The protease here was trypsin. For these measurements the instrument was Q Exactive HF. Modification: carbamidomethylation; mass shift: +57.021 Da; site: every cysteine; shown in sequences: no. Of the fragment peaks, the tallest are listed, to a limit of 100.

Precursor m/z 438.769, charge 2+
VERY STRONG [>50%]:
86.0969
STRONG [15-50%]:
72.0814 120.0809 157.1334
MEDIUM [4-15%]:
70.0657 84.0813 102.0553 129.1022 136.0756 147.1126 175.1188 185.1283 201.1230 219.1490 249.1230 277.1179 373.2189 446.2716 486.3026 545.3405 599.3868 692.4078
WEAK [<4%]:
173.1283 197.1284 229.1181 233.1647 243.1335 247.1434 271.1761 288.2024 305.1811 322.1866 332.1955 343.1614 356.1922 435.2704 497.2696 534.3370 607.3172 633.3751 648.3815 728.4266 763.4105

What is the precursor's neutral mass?
875.523 Da, i.e. (m/z − 1.00728) × 2.

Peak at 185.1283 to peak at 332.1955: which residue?
Gap 147.0672: phenylalanine (F), residue mass 147.0684.

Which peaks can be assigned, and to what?
ion	m/z
y1+ +R	175.1188
y2+ +L	288.2024
y4+ +SA	446.2716
y5+ +V	545.3405
y6+ +F	692.4078
b2+ +AI	185.1283
b3+ +F	332.1955
y2-NH3+	271.1761
a2+	157.1334
int(FV-CO)	219.1490
int(FV)	247.1434
Imm-V	72.0814
Imm-L/I	86.0969
Imm-F	120.0809

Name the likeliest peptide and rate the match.
AIFVSALR 95%

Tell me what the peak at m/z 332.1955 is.
Ion: b3+. m/z: 332.1955. Corresponds to the first 3 residues (AIF), charge 1+.

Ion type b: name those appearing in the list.
b2 and b3.

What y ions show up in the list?
y1, y2, y4, y5 and y6.

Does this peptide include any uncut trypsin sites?
No site was missed.